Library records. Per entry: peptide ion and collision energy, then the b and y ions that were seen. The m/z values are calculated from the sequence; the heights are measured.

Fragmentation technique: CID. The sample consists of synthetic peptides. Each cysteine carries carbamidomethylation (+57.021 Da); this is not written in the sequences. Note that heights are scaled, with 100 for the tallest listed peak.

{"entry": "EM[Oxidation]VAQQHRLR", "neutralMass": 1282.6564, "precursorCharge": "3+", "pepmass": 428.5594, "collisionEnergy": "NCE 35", "ms2": {"175.119": [5, "y_1"],"222.656": [4, "y_3 2+"],"277.085": [6, "b_2"],"288.203": [2, "y_2"],"291.185": [11, "y_4 2+"],"355.214": [24, "y_5 2+"],"376.154": [3, "b_3"],"419.244": [62, "y_6 2+"],"420.687": [8, "b_7 2+"],"444.304": [1, "y_3"],"447.191": [2, "b_4"],"454.762": [100, "y_7 2+"],"498.738": [3, "b_8 2+"],"504.297": [86, "y_8 2+"],"575.249": [1, "b_5"],"577.814": [3, "y_9 2+"],"581.363": [1, "y_4"],"709.422": [1, "y_5"],"1007.586": [1, "y_8"]}}

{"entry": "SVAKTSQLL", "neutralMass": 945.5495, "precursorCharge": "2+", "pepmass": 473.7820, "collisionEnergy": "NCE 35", "ms2": {"187.108": [29, "b_2"],"244.147": [1, "b_5 2+"],"245.186": [18, "y_2"],"258.145": [5, "b_3"],"345.213": [1, "y_6 2+"],"351.693": [6, "b_7 2+"],"373.245": [5, "y_3"],"380.732": [2, "y_7 2+"],"386.240": [11, "b_4"],"408.235": [83, "b_8 2+"],"430.266": [10, "y_8 2+"],"460.277": [2, "y_4"],"487.287": [3, "b_5"],"561.324": [7, "y_5"],"574.320": [5, "b_6"],"689.419": [8, "y_6"],"702.378": [47, "b_7"],"760.456": [100, "y_7"],"815.462": [40, "b_8"],"859.525": [1, "y_8"]}}

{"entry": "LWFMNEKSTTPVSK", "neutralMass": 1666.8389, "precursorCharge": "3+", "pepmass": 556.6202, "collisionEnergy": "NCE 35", "ms2": {"167.110": [1, "y_3 2+"],"234.145": [1, "y_2"],"266.160": [1, "y_5 2+"],"300.171": [10, "b_2"],"333.213": [1, "y_3"],"360.200": [1, "y_7 2+"],"424.248": [1, "y_8 2+"],"430.266": [1, "y_4"],"447.239": [1, "b_3"],"475.234": [1, "b_7 2+"],"488.769": [1, "y_9 2+"],"531.314": [1, "y_5"],"545.791": [1, "y_10 2+"],"569.273": [1, "b_9 2+"],"578.280": [1, "b_4"],"611.311": [6, "y_11 2+"],"619.797": [1, "b_10 2+"],"632.361": [1, "y_6"],"684.845": [100, "y_12 2+"],"717.858": [1, "b_12 2+"],"719.393": [1, "y_7"],"761.374": [1, "b_13 2+"],"777.885": [12, "y_13 2+"],"821.365": [1, "b_6"],"847.488": [1, "y_8"],"949.460": [1, "b_7"],"976.531": [1, "y_9"],"1036.492": [1, "b_8"],"1090.574": [1, "y_10"],"1137.540": [1, "b_9"],"1221.614": [1, "y_11"],"1238.587": [1, "b_10"]}}

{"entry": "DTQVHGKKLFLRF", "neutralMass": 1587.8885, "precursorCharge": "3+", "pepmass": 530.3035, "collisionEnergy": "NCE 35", "ms2": {"166.086": [14, "y_1"],"217.082": [9, "b_2"],"218.139": [2, "y_3 2+"],"291.138": [1, "b_5 2+"],"291.674": [1, "y_4 2+"],"319.648": [2, "b_6 2+"],"322.187": [5, "y_2"],"345.140": [10, "b_3"],"348.216": [8, "y_5 2+"],"383.696": [55, "b_7 2+"],"412.263": [23, "y_6 2+"],"435.271": [22, "y_3"],"444.209": [12, "b_4"],"447.743": [100, "b_8 2+"],"476.311": [14, "y_7 2+"],"504.285": [31, "b_9 2+"],"504.821": [84, "y_8 2+"],"573.351": [71, "y_9 2+"],"577.819": [10, "b_10 2+"],"581.268": [16, "b_5"],"582.340": [81, "y_4"],"622.885": [62, "y_10 2+"],"634.362": [5, "b_11 2+"],"638.289": [8, "b_6"],"686.914": [82, "y_11 2+"],"695.424": [78, "y_5"],"712.412": [20, "b_12 2+"],"737.438": [8, "y_12 2+"],"766.384": [41, "b_7"],"823.519": [12, "y_6"],"894.479": [13, "b_8"],"951.614": [3, "y_7"],"1007.563": [1, "b_9"],"1008.635": [4, "y_8"],"1145.694": [1, "y_9"],"1154.632": [1, "b_10"]}}